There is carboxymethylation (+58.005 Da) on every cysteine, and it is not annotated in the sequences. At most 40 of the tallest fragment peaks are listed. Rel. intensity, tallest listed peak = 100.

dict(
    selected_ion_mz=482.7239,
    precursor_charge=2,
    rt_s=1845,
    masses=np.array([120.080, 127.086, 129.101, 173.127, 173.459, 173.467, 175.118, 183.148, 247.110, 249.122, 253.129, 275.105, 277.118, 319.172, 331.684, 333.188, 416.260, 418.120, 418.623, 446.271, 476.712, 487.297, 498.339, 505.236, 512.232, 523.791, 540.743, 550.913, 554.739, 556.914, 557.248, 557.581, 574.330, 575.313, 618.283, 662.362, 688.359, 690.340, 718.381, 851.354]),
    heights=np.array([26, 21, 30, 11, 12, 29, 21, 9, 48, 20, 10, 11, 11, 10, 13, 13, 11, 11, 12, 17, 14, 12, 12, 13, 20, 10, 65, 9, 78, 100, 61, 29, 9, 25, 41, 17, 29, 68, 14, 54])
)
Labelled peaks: 175.12 -> y1+ | 333.19 -> y3+ | 446.27 -> y4+ | 575.31 -> y5+ | 690.34 -> y6+ | 851.35 -> y7+ | 275.11 -> b2+ | 247.11 -> a2+
Candidate: ICDEITGR
Assignment confidence: confident, 99%
Elemental formula: C38H65N11O16S
Precursor mass error: +0.1 ppm
Intensity explained: 25%
Cleavages seen: 6 of 7
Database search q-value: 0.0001
Measured neutral mass: 963.433 Da
Residues whose order the peaks leave open: T6-G7

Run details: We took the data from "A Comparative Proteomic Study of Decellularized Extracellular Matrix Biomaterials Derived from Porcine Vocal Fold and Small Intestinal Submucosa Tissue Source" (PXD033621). Organism(s): Sus scrofa. The sample: material: vocal fold; treatment: decellularized. The protein sample was treated with trypsin for digestion. Instrument for these spectra: Orbitrap Fusion.